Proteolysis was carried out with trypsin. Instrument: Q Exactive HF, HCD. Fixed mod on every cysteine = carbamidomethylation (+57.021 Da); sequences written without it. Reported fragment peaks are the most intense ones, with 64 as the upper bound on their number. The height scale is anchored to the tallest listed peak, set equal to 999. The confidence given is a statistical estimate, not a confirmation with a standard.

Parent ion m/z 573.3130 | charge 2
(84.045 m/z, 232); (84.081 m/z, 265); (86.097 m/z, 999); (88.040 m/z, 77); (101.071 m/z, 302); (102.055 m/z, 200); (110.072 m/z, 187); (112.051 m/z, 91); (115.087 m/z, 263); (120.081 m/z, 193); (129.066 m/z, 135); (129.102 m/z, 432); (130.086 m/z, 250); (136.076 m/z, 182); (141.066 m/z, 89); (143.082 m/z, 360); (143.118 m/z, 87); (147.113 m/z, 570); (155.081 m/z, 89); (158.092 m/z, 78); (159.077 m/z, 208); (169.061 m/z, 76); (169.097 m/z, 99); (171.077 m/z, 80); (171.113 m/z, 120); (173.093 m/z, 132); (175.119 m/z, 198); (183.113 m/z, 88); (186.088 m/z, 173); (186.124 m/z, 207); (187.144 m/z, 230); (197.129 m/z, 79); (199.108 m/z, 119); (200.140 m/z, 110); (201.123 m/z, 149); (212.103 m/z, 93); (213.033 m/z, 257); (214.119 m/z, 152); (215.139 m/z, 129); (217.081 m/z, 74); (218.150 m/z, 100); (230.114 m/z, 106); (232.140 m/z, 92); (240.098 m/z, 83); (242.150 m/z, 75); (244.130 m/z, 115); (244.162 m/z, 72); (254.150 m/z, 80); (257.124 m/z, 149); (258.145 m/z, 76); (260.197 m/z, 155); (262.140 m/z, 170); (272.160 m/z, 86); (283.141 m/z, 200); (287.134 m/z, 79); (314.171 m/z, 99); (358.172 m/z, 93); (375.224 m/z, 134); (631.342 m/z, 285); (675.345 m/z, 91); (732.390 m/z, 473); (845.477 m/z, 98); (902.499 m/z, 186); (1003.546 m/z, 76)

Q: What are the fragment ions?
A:
147.11 → y1
262.14 → y2
375.22 → y3
631.34 → y6
732.39 → y7
845.48 → y8
902.50 → y9
1003.55 → y10
143.08 → b2
244.13 → b3
129.10 → y1-H2O
130.09 → y1-NH3
283.14 → b4-H2O
115.09 → a2
212.10 → internal-ATG-H2O
230.11 → internal-ATG
254.15 → internal-TGL-H2O
257.12 → internal-GAQ
272.16 → internal-TGL
358.17 → internal-TGAQ
84.05 → immonium Q-NH3
84.08 → immonium K-NH3
86.10 → immonium L/I
88.04 → immonium D
101.07 → immonium Q

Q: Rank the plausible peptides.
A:
#1 AATGLTGAQLDK - secure, 99%

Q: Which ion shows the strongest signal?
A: The peak at m/z 86.097 belongs to immonium L/I, i.e. the immonium ion of leucine or isoleucine.

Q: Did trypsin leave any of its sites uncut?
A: No missed sites.

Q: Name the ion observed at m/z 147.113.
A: The peak at m/z 147.113 is the ion y1, which here means the last residue (K), charge 1+.

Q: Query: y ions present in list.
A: y1, y2, y3, y6, y7, y8, y9 and y10.